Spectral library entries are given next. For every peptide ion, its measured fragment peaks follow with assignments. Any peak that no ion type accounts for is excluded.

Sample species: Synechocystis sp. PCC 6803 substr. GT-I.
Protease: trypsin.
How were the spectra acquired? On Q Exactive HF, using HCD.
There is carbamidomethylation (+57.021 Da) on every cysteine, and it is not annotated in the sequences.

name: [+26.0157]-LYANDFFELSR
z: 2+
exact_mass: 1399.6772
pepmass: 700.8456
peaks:
102.055, 19 <Imm-E>
112.112, 9 <a(1)>
120.081, 12 <Imm-F>
136.076, 10 <Imm-Y>
175.119, 10 <y(1)>
262.152, 4 <y(2)>
275.176, 100 <a(2)>
303.170, 32 <b(2)>
374.208, 9 <b(3)>
375.236, 8 <y(3)>
504.277, 6 <y(4)>
603.277, 6 <b(5)>
651.346, 11 <y(5)>
798.413, 21 <y(6)>
913.443, 11 <y(7)>
1010.460, 2 <y(8)-17>
1027.485, 24 <y(8)>
1081.497, 9 <y(9)-17>
1098.522, 67 <y(9)>
1261.587, 3 <y(10)>
//
Confidence: good

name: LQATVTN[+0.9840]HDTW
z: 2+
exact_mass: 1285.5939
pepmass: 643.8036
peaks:
101.071, 4 <Imm-Q>
159.092, 3 <Imm-W>
205.097, 9 <y(1)>
214.155, 8 <a(2)>
225.124, 31 <b(2)-17>
242.150, 100 <b(2)>
313.187, 19 <b(3)>
354.141, 4 <int(TN[+0.9840]H)>
368.120, 8 <int(N[+0.9840]HD)>
396.224, 8 <b(4)-18>
414.236, 4 <b(4)>
469.168, 17 <int(TN[+0.9840]HD)>
482.226, 8 <b(9)-18^2+>
558.230, 11 <y(4)>
578.256, 13 <y(10)-18^2+>
655.246, 5 <y(5)-18>
673.257, 23 <y(5)>
756.295, 10 <y(6)-18>
774.305, 46 <y(6)>
855.365, 4 <y(7)-18>
873.373, 11 <y(7)>
974.421, 21 <y(8)>
1027.448, 18 <y(9)-18>
1045.458, 39 <y(9)>
1156.488, 3 <y(10)-17>
//
Confidence: firm

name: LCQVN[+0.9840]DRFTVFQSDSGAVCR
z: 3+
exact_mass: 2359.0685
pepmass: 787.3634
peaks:
175.119, 26 <y(1)>
246.127, 21 <a(2)>
274.122, 60 <b(2)>
402.181, 29 <b(3)>
495.256, 14 <int(FTVF)>
562.276, 25 <y(5)>
649.308, 71 <y(6)>
764.335, 36 <y(7)>
815.396, 21 <y(14)^2+>
851.366, 95 <y(8)>
872.907, 67 <y(15)^2+>
921.911, 13 <y(16)-17^2+>
930.420, 100 <y(16)^2+>
962.402, 13 <y(9)-17>
979.959, 59 <y(17)^2+>
1034.978, 14 <y(18)-18^2+>
1035.473, 41 <y(18)-17^2+>
1043.984, 81 <y(18)^2+>
1124.000, 17 <y(19)^2+>
1126.493, 36 <y(10)>
1135.513, 13 <b(9)>
1234.585, 24 <b(10)>
1381.659, 17 <b(11)>
//
Confidence: firm

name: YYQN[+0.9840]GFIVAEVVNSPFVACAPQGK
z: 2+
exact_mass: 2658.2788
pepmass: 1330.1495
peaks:
204.134, 7 <y(2)>
226.118, 13 <int(PQ)>
292.129, 11 <int(YQ)>
299.139, 20 <a(2)>
301.114, 5 <int(QN[+0.9840]G)>
320.123, 10 <int(N[+0.9840]GF)>
327.134, 16 <b(2)>
332.192, 4 <y(3)>
411.235, 5 <y(4)-18>
429.246, 100 <y(4)>
433.208, 18 <int(N[+0.9840]GFI)>
455.193, 22 <b(3)>
500.283, 38 <y(5)>
627.245, 5 <b(5)>
646.303, 12 <int(PFVACA)>
660.312, 41 <y(6)>
731.348, 73 <y(7)>
774.307, 12 <b(6)>
830.420, 21 <y(8)>
859.402, 15 <a(7)>
869.389, 5 <b(7)-18>
887.391, 15 <b(7)>
958.464, 4 <a(8)>
986.464, 11 <b(8)>
1074.542, 90 <y(10)>
1161.573, 61 <y(11)>
1186.549, 6 <b(10)>
1275.617, 67 <y(12)>
1367.660, 4 <b(12)-17>
1374.683, 51 <y(13)>
1473.760, 32 <y(14)>
1585.766, 6 <b(14)>
1586.780, 10 <b(14) isotope>
1602.797, 37 <y(15)>
1656.817, 6 <y(16)-17>
1673.832, 92 <y(16)>
1755.869, 5 <y(17)-17>
1772.906, 56 <y(17)>
1885.976, 23 <y(18)>
2205.084, 12 <y(21)>
//
Confidence: firm

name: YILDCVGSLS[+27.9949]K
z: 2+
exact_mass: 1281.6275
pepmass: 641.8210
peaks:
129.103, 3 <y(1)-18>
130.087, 2 <y(1)-17>
133.043, 1 <Imm-C(cam)>
136.076, 65 <Imm-Y>
147.113, 4 <y(1)>
173.129, 7 <int(SL-28)>
199.181, 3 <int(IL-28)>
201.124, 4 <int(SL)>
227.175, 1 <int(IL)>
229.119, 3 <int(LD)>
244.130, 2 <y(2)-18>
249.160, 100 <a(2)>
262.140, 5 <y(2)>
277.155, 30 <b(2)>
375.225, 3 <y(3)>
389.149, 3 <int(LDC)>
462.255, 4 <y(4)>
503.747, 2 <y(9)^2+>
519.278, 15 <y(5)>
618.347, 6 <y(6)>
778.376, 15 <y(7)>
893.404, 26 <y(8)>
988.479, 1 <y(9)-18>
989.484, 1 <y(9)-18 isotope>
1006.488, 61 <y(9)>
1119.571, 4 <y(10)>
//
Confidence: good